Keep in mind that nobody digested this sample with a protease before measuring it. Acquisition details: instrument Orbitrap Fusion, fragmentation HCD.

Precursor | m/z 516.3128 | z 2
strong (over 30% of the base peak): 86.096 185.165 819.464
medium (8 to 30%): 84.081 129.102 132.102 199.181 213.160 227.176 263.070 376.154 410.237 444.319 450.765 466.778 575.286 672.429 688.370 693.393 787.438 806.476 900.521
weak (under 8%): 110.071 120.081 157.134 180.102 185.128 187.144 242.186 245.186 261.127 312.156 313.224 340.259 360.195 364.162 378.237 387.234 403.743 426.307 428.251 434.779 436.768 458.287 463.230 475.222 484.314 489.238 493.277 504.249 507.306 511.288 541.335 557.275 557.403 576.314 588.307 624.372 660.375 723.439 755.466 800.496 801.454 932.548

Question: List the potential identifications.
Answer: VLM[+15.9949]DLKALL (confidence 99%)

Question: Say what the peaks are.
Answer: y1 at 132.102, y2 at 245.186, y4 at 444.319, y5 at 557.403, y6 at 672.429, y7 at 819.464, y7^2 at 410.237, y8 at 932.548, y8^2 at 466.778, b2 at 213.160, b3 at 360.195, b4 at 475.222, b5 at 588.307, b7 at 787.438, b8 at 900.521, b8^2 at 450.765, y2-H2O at 227.176, y4-H2O at 426.307, y7-CH4SO at 755.466, y7-H2O at 801.454, y7-CH4SO^2 at 378.237, y8-CH4SO^2 at 434.779, b7-CH4SO at 723.439, a2 at 185.165, precursor-CH4SO^2 at 484.314, precursor-H2O^2 at 507.306, AL-CO internal at 157.134, AL internal at 185.128, LK internal at 242.186, LM[+15.9949] internal at 261.127, M[+15.9949]D internal at 263.070, LKA internal at 313.224, LM[+15.9949]D internal at 376.154, DLKA internal at 428.251, LM[+15.9949]DL internal at 489.238, M[+15.9949]DLK internal at 504.249, Imm-K-NH3 at 84.081, Imm-L/I at 86.096

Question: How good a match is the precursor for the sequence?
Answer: The calculated value is m/z 516.3121, and the resulting error is +1.3 ppm.